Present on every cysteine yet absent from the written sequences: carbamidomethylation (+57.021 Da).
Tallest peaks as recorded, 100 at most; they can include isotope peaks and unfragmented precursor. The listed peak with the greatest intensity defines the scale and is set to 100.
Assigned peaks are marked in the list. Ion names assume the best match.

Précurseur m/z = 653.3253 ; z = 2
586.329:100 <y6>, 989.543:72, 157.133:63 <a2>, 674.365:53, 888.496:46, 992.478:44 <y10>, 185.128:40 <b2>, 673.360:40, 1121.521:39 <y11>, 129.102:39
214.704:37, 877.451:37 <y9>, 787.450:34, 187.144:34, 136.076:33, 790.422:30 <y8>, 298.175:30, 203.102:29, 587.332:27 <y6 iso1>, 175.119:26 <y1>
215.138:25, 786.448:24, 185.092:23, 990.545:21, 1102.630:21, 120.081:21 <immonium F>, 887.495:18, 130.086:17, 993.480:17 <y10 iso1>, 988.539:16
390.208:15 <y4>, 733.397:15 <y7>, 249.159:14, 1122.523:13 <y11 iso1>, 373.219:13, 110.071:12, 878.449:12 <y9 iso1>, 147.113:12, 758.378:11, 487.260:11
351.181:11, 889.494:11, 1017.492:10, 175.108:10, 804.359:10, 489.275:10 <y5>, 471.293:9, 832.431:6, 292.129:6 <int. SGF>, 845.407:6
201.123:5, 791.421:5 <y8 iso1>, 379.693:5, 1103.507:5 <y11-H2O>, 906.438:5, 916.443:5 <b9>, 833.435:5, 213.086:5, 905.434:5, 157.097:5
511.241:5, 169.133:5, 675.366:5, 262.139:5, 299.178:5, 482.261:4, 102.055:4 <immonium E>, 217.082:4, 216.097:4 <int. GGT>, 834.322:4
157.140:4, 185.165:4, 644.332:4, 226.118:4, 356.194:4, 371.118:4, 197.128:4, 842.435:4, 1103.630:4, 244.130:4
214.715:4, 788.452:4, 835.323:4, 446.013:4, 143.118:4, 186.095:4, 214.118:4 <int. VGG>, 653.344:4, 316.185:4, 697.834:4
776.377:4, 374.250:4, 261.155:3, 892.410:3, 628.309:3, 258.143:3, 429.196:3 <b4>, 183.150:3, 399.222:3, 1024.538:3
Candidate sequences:
#1 ALEDSGFPVGGTR (99%)
PTMs: none
Elemental formula: C56H88N16O20
Precursor mass error: -0.0 ppm
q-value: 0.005
Specificity: one end was not made by the enzyme
Residues the ladder does not order: A1-L2, G10-T12

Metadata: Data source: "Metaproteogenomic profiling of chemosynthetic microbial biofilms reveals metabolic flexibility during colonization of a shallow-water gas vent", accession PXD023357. Conditions of this sample: organism: microbial mat metagenome (Epsilon- and Gammaproteobacteria); material: filamentous microbial biofilm; setting: shallow-water marine gas vent, about 3 m depth; extract: total protein, Laemmli buffer and urea, in-gel trypsin digest; method: label-free nanoLC-MS/MS, C18, Q Exactive HF, data-dependent acquisition. Proteins were digested with trypsin.